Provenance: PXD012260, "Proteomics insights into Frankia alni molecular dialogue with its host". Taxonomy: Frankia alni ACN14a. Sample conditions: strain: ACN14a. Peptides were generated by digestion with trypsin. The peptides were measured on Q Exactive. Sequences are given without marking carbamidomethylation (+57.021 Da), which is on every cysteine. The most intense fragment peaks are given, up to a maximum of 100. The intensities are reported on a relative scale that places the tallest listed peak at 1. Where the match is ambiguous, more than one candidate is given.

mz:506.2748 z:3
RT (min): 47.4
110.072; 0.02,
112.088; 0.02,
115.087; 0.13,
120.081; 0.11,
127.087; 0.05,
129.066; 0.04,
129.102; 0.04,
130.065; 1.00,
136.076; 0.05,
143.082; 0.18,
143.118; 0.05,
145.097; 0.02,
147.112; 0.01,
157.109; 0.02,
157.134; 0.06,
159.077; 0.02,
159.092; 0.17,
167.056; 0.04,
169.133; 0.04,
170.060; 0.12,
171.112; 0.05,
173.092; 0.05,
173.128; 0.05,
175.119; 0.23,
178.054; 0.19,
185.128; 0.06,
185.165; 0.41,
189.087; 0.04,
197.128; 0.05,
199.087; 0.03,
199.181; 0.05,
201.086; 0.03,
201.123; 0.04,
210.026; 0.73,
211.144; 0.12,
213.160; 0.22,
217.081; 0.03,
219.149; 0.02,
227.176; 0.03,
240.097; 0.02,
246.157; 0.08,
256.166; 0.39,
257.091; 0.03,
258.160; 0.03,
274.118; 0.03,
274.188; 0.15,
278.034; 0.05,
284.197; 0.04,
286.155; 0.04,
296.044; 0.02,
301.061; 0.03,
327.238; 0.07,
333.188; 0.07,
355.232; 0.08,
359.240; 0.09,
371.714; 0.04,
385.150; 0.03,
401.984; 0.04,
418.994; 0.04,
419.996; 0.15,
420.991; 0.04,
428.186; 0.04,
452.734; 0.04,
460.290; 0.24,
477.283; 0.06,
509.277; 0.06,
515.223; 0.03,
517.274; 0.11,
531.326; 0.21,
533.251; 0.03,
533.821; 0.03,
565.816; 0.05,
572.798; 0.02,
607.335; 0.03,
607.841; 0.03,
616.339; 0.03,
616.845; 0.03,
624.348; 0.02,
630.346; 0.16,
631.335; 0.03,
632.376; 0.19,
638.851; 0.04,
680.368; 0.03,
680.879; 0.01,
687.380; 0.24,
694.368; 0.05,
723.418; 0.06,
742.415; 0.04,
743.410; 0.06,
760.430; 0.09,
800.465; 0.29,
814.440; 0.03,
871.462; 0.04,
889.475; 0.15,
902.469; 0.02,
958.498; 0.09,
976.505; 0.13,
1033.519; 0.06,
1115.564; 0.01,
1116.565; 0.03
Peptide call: AALVWSEQTATLAR [0.99]
Formula: C67H109N19O21 | Calculated monoisotopic mass: 1515.8045 Da | Explained intensity: 31% | From protein: Ribose/galactose isomerase (FRAAL1862, Q0RPL9) | Order not fixed by the main ion series: none
Annotation:
* 256.17 = b3
* 460.29 = y4
* 175.12 = y1
* 531.33 = y5
* 632.38 = y6
* 143.08 = b2
* 159.09 = W immonium
* 889.48 = y8
* 976.51 = y9
* 115.09 = a2
* 760.43 = y7
* 958.50 = y9-H2O
* 359.24 = y3
* 355.23 = b4
* 246.16 = y2
* 327.24 = a4
* 743.41 = y7-NH3
* 284.20 = int. ALV
* 871.46 = y8-H2O
* 742.42 = y7-H2O
* 371.71 = y7-H2O(2+)
* 631.34 = y11(2+)
* 157.11 = y1-H2O
* 112.09 = R-NH3 immonium
* 572.80 = y10-H2O(2+)